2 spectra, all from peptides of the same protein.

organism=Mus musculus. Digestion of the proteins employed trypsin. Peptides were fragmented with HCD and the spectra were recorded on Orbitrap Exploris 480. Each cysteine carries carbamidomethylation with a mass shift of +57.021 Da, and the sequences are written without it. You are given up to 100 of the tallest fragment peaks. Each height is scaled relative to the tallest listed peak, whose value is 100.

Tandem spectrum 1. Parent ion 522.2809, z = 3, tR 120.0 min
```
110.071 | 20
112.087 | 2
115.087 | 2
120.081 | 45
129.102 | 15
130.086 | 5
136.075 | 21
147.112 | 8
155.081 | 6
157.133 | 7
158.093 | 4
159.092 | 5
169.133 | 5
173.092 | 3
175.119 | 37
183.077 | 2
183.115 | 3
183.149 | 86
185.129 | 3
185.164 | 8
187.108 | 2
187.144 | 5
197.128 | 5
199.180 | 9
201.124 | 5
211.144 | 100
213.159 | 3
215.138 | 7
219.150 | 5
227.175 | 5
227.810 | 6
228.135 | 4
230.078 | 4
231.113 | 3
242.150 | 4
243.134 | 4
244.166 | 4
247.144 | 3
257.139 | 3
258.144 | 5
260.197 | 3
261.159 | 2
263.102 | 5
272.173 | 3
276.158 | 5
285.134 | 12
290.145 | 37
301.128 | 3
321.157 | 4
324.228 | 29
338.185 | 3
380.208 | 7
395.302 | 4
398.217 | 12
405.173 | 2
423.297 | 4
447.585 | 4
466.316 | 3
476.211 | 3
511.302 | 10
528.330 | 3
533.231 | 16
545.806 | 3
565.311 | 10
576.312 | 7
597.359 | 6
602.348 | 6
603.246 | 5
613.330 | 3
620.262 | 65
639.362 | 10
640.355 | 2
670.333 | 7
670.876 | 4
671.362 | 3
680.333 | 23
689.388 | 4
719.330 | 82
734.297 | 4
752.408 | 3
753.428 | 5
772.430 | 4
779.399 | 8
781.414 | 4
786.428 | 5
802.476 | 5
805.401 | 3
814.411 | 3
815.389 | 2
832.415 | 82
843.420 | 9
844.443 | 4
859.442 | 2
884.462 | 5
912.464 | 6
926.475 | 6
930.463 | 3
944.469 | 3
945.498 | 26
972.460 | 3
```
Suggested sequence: HFIIQFVDNLYR
Conf.: 99%
Alternative assignments: none close
Peaks accounted for: {"Imm-H": 110.07, "Imm-R-NH3": 112.09, "Imm-F": 120.08, "Imm-Y": 136.08, "y1-NH3": 158.09, "y1": 175.12, "a2": 257.14, "b2": 285.13, "y2-NH3": 321.16, "y2": 338.19, "b3-H2O": 380.21, "b3": 398.22, "int FVDN": 476.21, "b4": 511.30, "y4": 565.31, "b5": 639.36, "y5": 680.33, "y6": 779.40, "b6": 786.43, "y7": 926.48}

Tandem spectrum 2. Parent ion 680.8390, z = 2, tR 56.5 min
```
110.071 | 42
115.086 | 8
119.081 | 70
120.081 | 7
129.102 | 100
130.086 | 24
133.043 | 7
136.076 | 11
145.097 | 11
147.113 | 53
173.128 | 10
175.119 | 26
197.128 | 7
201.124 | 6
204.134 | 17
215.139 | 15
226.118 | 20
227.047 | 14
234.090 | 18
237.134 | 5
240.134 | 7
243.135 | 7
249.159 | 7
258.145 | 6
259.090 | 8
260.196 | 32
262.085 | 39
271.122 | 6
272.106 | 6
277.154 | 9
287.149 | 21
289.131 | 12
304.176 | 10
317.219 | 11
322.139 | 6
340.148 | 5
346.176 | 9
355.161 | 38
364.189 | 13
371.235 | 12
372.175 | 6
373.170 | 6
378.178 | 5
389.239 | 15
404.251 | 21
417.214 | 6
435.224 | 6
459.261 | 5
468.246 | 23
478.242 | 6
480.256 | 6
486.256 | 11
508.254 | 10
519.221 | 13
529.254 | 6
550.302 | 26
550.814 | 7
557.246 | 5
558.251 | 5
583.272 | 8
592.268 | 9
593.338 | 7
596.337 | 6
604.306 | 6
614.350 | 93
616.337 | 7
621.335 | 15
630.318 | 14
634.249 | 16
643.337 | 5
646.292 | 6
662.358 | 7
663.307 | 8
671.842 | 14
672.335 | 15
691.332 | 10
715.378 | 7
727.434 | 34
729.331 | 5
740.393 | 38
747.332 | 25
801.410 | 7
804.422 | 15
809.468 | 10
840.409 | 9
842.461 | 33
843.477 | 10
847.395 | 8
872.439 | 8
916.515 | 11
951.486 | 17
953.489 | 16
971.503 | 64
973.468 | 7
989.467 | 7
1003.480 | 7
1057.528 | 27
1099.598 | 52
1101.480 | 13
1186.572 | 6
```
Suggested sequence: TCKEDLPQELK
Conf.: 99%
Alternative assignments: none close
Peaks accounted for: {"y1-H2O": 129.10, "y1-NH3": 130.09, "Imm-C(cam)": 133.04, "y1": 147.11, "int EL-CO": 215.14, "int PQ": 226.12, "a2": 234.09, "int KE-H2O": 240.13, "int EL": 243.14, "int KE": 258.15, "y2": 260.20, "b2": 262.09, "int CK": 289.13, "int PQE": 355.16, "int KED": 373.17, "y3": 389.24, "int LPQE": 468.25, "y8^2": 486.26, "b4": 519.22, "y9^2": 550.30, "y5-H2O": 596.34, "y5": 614.35, "y10^2": 630.32, "b5": 634.25, "precursor-H2O^2": 671.84, "precursor-NH3^2": 672.34, "y6": 727.43, "b6": 747.33, "y7": 842.46, "y8-H2O": 953.49, "y8": 971.50, "y9": 1099.60, "b9": 1101.48}

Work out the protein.
Tyrosine-protein kinase Fer (Fer, P70451).

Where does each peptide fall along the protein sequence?
HFIIQFVDNLYR (505-516), TCKEDLPQELK (593-603).

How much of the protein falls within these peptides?
Covered: 23 of 823 residues = 3%.